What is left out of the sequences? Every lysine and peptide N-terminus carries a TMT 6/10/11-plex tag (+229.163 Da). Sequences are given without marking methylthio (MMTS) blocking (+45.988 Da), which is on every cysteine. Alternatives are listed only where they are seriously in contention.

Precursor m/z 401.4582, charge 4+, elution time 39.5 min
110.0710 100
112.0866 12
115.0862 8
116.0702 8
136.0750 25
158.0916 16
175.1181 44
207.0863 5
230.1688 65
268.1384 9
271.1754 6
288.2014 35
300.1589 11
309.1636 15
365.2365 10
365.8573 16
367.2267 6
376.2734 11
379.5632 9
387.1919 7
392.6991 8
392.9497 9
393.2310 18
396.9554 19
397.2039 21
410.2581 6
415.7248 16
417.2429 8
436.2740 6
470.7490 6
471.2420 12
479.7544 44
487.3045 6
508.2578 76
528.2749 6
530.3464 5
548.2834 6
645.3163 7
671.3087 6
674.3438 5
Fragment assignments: 175.12 y1 +R, 288.20 y2 +L, 417.24 y3 +E, 674.34 y5 +EQ, 415.72 y6^2 +R, 479.75 y7^2 +Q, 548.28 y8^2 +H, 365.86 y8^3, 393.23 b1 +Y, 508.26 b2 +D, 645.32 b3 +H, 387.19 b4^2 +Q, 158.09 y1-NH3, 271.18 y2-NH3, 528.27 y4-NH3, 470.75 y7-H2O^2, 471.24 y7-NH3^2, 365.24 a1, 396.96 prec-H2O^4, 397.20 prec-NH3^4, 110.07 immonium H, 112.09 immonium R-NH3, 136.08 immonium Y, 230.17 tag ion
Sequence: YDHQREQELR 99%
Modifications: only the fixed ones
Elemental formula: C65[13C]4H108N21[15N]O22
Mass error: -4.7 ppm
Share of listed intensity explained: 82%
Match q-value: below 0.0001
Neutral mass: 1601.804 Da

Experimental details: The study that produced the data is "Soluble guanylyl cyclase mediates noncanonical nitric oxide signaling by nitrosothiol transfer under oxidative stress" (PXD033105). Species listed for the study: Mus musculus and Rattus norvegicus. Proteins were proteolysed with trypsin. Data acquired on Q Exactive HF.